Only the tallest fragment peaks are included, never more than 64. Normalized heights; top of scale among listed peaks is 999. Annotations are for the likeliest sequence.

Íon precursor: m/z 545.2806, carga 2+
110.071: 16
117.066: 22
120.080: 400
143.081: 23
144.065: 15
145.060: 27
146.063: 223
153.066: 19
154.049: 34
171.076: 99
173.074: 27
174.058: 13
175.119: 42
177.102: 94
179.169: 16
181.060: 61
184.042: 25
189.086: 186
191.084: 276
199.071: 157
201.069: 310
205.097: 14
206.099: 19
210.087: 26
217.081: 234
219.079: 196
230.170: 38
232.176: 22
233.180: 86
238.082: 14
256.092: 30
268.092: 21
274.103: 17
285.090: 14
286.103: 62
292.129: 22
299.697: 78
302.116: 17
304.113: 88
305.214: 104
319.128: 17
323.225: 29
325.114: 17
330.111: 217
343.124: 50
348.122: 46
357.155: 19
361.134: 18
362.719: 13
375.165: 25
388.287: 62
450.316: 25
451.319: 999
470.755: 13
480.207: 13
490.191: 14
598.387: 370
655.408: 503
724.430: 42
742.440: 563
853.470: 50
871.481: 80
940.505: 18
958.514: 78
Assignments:
451.319	y1
598.387	y2
655.408	y3
742.440	y4
871.481	y5
958.514	y6
219.079	b2
348.122	b3
724.430	y4-H2O
362.719	y4-H2O^2+
853.470	y5-H2O
940.505	y6-H2O
470.755	y6-H2O^2+
201.069	b2-H2O
330.111	b3-H2O
191.084	a2
117.066	int. SG-CO
145.060	int. SG
177.102	int. GF-CO
189.086	int. SE-CO
199.071	int. SE-H2O
205.097	int. GF
217.081	int. SE
256.092	int. ESG-H2O
274.103	int. ESG
286.103	int. SES-H2O
292.129	int. SGF
304.113	int. SES
361.134	int. SESG
120.080	immonium F
305.214	tag ion
Best hit: MSESGFK(+304.21), probability 99%
Modified residues: a TMTpro tag on K7
Calculated monoisotopic mass: 1088.5497 Da
Precursor error: -2.8 ppm
Backbone bonds with an ion: 6 of 6
Measured neutral mass: 1088.547 Da

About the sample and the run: The sample analysed here came from Homo sapiens. The protein sample was treated with trypsin for digestion. Instrument: Orbitrap Exploris 480; fragmentation: HCD.